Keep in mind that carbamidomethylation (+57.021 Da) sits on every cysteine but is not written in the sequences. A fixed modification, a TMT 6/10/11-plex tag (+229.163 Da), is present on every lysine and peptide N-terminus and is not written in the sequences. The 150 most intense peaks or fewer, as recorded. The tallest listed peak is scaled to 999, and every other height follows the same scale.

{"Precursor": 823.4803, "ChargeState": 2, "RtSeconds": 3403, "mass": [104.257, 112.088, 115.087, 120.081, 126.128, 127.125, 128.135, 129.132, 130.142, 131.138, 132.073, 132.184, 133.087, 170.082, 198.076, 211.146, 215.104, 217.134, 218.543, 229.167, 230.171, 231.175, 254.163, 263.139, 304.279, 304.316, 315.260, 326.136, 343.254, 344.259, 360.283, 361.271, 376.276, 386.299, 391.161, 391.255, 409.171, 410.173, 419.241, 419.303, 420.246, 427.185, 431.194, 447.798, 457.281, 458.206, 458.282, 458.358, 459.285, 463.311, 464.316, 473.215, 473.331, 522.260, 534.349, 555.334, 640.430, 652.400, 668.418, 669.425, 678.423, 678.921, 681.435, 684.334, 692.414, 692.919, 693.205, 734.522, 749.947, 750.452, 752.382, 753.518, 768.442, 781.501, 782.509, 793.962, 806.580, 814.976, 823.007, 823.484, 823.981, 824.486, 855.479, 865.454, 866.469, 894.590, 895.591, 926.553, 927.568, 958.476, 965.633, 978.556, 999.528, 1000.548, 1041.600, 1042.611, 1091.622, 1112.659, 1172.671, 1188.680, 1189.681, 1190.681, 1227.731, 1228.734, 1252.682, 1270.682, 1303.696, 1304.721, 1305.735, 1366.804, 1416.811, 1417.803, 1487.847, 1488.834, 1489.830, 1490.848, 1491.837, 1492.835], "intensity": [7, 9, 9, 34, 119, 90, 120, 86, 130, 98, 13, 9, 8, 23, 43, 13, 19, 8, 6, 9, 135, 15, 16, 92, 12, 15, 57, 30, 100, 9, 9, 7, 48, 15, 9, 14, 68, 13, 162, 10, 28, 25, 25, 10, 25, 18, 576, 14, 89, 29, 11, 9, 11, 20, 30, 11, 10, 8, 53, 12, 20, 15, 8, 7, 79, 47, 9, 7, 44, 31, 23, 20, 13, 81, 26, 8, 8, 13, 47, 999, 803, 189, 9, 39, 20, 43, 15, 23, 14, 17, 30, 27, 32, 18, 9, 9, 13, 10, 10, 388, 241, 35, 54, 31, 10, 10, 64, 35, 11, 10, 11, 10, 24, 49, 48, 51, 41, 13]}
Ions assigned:
m/z 263.139: y2 +PF
m/z 419.241: y3 +R
m/z 752.382: y6 +AFD
m/z 865.454: y7 +I
m/z 978.556: y8 +I
m/z 1091.622: y9 +L
m/z 1188.680: y10 +P
m/z 1303.696: y11 +D
m/z 343.254: b1 +L
m/z 458.282: b2 +D
m/z 555.334: b3 +P
m/z 668.418: b4 +L
m/z 781.501: b5 +I
m/z 894.590: b6 +I
m/z 965.633: b7 +A
m/z 1227.731: b9 +FD
m/z 692.414: b10²⁺ +R
m/z 1366.804: b10-NH3
m/z 315.260: a1
m/z 814.976: precursor-NH3²⁺
m/z 823.484: precursor²⁺
m/z 211.146: internal PL
m/z 254.163: internal RP
m/z 112.088: R-NH3 immonium
m/z 120.081: F immonium
m/z 230.171: whole tag
m/z 126.128: reporter
m/z 127.125: reporter
m/z 128.135: reporter
m/z 129.132: reporter
m/z 130.142: reporter
m/z 131.138: reporter
m/z 231.175: whole tag+i
m/z 344.259: b1+i
m/z 420.246: y3+i
m/z 459.285: b2+i
m/z 669.425: b4+i
m/z 692.919: b10²⁺+i
m/z 782.509: b5+i
m/z 823.981: precursor²⁺+i
m/z 824.486: precursor²⁺+2i
m/z 895.591: b6+i
m/z 1189.681: y10+i
m/z 1190.681: y10+2i
m/z 1228.734: b9+i
Best hit: LDPLIIAFDRPF
Est. probability: 99%
Modifications: only the fixed ones
Elemental formula: C77[13C]4H125N16[15N]O19
Calculated mass: 1644.9442 Da
Mass error: +1.1 ppm
Bonds covered: 9 of 11
Neutral mass: 1644.946 Da
Peptide ends: one end was not made by the enzyme
Residues the ladder does not order: F8-D9, P11-F12

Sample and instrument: Sample: Rattus norvegicus. Recorded for this sample: material: adenohypophysis; multiplexed conditions: negative control and GnRH (gonadorelin) treated. Digestion enzyme: trypsin. Spectra were recorded on Q Exactive HF using HCD fragmentation.